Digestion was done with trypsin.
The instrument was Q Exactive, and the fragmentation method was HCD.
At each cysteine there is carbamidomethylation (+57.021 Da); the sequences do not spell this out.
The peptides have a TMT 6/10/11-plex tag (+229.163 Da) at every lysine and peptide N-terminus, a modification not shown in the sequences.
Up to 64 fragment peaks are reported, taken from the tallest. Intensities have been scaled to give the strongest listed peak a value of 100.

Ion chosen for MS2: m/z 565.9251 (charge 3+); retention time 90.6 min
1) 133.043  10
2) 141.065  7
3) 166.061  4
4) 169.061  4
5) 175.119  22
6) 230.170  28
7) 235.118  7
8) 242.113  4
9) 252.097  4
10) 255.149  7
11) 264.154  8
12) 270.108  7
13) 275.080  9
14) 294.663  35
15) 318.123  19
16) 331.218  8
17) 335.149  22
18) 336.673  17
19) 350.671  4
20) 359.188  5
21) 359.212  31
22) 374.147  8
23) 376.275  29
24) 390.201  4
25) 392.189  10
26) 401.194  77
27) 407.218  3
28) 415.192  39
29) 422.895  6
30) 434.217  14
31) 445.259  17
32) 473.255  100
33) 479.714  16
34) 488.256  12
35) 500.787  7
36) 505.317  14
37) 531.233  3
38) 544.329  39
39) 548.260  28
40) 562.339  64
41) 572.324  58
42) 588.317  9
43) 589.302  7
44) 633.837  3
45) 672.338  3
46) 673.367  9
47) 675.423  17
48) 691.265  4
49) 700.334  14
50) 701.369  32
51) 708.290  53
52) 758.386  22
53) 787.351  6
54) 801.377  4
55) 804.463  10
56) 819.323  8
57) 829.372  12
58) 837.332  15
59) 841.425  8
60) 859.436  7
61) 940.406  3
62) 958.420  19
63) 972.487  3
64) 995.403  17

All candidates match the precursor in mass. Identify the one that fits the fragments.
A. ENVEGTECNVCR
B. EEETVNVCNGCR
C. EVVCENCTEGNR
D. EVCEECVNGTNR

Option A.

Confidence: very high
Annotated peaks: 133.04 (immonium C(cam)); 175.12 (y1); 230.17 (whole tag); 275.08 (int(CN)); 318.12 (y2-NH3); 331.22 (a1); 335.15 (y2); 359.21 (b1); 374.15 (int(CNV)); 434.22 (y3); 445.26 (a2); 473.26 (b2); 531.23 (y4-NH3); 544.33 (a3); 548.26 (y4); 572.32 (b3); 673.37 (a4); 691.27 (y5-NH3); 701.37 (b4); 708.29 (y5); 758.39 (b5); 819.32 (y6-H2O); 837.33 (y6); 841.43 (b6-H2O); 859.44 (b6); 995.40 (y8)